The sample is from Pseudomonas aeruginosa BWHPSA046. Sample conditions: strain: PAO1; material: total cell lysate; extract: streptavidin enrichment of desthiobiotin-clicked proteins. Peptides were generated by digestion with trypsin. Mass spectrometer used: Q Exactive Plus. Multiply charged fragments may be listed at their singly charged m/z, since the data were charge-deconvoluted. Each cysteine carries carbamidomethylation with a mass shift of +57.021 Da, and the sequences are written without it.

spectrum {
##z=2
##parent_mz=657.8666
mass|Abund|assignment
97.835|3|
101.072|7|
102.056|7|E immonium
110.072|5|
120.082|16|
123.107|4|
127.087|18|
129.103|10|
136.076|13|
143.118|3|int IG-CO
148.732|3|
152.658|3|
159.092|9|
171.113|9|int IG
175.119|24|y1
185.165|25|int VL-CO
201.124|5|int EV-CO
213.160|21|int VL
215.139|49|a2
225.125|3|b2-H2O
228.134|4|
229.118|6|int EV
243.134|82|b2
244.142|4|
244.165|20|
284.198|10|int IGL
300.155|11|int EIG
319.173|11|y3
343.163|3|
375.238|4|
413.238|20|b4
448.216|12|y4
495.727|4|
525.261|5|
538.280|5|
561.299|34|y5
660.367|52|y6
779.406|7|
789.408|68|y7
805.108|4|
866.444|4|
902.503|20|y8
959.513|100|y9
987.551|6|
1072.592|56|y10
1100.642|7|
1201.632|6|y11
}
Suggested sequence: LEIGLEVLESGR (confidence 0.99)
Mods: none
Error: -0.3 ppm
Intensity explained: 79%
Backbone bonds with an ion: 10 of 11
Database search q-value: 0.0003
Precursor neutral mass: 1313.719 Da
Order not fixed by the main ion series: S10-G11